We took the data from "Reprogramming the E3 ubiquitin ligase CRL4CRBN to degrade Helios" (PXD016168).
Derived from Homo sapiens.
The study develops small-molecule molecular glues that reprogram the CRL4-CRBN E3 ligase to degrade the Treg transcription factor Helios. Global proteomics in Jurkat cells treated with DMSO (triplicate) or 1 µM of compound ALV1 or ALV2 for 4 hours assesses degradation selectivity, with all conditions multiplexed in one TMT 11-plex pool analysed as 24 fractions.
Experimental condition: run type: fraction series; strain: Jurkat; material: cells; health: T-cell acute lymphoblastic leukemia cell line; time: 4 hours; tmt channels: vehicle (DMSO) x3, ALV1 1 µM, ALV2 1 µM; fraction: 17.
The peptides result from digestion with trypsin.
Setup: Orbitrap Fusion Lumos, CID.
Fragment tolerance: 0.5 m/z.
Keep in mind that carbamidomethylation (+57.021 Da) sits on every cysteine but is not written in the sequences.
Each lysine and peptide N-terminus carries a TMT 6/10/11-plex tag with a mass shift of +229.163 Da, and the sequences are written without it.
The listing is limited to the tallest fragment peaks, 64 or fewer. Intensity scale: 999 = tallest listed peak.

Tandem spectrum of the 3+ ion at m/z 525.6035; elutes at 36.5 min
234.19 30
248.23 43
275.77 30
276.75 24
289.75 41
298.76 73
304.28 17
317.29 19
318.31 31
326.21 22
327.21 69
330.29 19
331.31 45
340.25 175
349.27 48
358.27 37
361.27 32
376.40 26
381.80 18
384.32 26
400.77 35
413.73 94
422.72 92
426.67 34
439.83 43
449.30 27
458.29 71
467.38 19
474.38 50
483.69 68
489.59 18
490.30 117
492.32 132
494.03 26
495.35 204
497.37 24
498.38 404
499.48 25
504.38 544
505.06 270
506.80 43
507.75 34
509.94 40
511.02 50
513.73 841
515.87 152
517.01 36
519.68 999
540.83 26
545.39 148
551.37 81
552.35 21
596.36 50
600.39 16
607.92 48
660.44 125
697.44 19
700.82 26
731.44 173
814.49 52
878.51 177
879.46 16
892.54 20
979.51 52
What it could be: {"GAHTTM[+15.9949]ADALWR": "99%"}
PTMs: oxidation on M6
Chemical formula: C65[13C]4H108N19[15N]O20S
Bonds covered: 9 of 11
Protein match: Protein polybromo-1 (PBRM1, Q86U86)
Protein positions: 1657-1668
Species: Homo sapiens
Order not fixed by the main ion series: G1-A2, W11-R12
Assignments:
| m/z | ion |
|---|---|
| 248.23 | b3++ |
| 298.76 | b4++ |
| 340.25 | b2-H2O+ |
| 349.27 | b5++ |
| 358.27 | b2+ |
| 361.27 | y2+ |
| 413.73 | b6-H2O++ |
| 422.72 | b6++ |
| 439.83 | y7++ |
| 458.29 | b7++ |
| 474.38 | y3+ |
| 490.30 | y8++ |
| 495.35 | b3+ |
| 515.87 | b8++ |
| 519.68 | precursor-H2O+++ |
| 540.83 | y9++ |
| 545.39 | y4+ |
| 551.37 | b9++ |
| 596.36 | b4+ |
| 607.92 | b10++ |
| 660.44 | y5+ |
| 697.44 | b5+ |
| 731.44 | y6+ |
| 878.51 | y7+ |
| 879.46 | y7+ 13C |
| 979.51 | y8+ |